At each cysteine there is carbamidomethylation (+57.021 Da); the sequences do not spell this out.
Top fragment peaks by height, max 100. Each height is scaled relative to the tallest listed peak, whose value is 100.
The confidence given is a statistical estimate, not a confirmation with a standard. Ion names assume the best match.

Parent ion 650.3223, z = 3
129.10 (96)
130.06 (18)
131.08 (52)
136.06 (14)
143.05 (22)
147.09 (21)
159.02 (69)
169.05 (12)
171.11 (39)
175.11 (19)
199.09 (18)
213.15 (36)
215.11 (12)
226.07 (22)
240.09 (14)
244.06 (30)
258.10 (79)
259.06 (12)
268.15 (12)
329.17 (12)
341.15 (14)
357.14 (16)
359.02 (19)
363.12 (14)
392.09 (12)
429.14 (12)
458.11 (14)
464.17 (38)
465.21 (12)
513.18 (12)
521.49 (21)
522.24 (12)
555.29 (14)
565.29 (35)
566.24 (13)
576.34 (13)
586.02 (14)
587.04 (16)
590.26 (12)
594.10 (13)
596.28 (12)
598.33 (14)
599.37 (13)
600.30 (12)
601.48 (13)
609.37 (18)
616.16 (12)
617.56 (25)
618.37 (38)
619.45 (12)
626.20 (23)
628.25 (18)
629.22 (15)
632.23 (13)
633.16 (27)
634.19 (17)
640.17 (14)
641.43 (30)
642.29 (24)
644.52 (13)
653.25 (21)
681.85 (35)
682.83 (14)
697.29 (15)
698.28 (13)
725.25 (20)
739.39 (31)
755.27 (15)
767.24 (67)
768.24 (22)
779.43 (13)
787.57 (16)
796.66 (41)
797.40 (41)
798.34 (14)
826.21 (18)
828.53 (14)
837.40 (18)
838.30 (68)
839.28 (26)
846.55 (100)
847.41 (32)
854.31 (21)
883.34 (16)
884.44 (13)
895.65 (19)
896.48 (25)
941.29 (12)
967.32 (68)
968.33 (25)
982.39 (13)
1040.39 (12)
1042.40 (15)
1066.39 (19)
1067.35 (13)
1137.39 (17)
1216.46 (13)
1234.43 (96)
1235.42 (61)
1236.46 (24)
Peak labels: 846.55 y16^2+ | 1234.43 y12 | 258.10 b3 | 159.02 b2 | 967.32 y9 | 838.30 y8 | 767.24 y7 | 1235.42 y12 13C | 131.08 a2 | 796.66 y15^2+ | 464.17 y4 | 565.29 y5 | 681.85 y13^2+ | 739.39 y14^2+ | 244.06 y2-H2O | 839.28 y8 13C | 968.33 y9 13C | 768.24 y7 13C | 1066.39 y10 | 175.11 y1 | 1137.39 y11 | 357.14 b4 | 883.34 b9 | 697.29 b7-H2O | 240.09 b3-H2O | 363.12 y3 | 982.39 b10 | 644.52 p-H2O^3+ | 566.24 y5 13C | 1067.35 y10 13C | 465.21 y4 13C | 329.17 a4
Possible identities: {"SAVVDDKPAVEADSTTTSR": "very strong"}
Modifications: none | Precursor mass error: +3.4 ppm | From protein: Reticulon-like protein (A0A913Y055) | Residues: 71-89 | Species: Exaiptasia diaphana | Precursor neutral mass: 1947.945 Da

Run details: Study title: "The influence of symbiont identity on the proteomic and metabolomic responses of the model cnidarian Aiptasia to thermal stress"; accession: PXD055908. Material from Exaiptasia diaphana was analysed. Sample details: material: host tissue fraction (symbionts removed). The protein sample was treated with trypsin for digestion. Spectra were recorded on Orbitrap Fusion Lumos using HCD fragmentation. The fragment scans are low resolution (about ±0.5 m/z).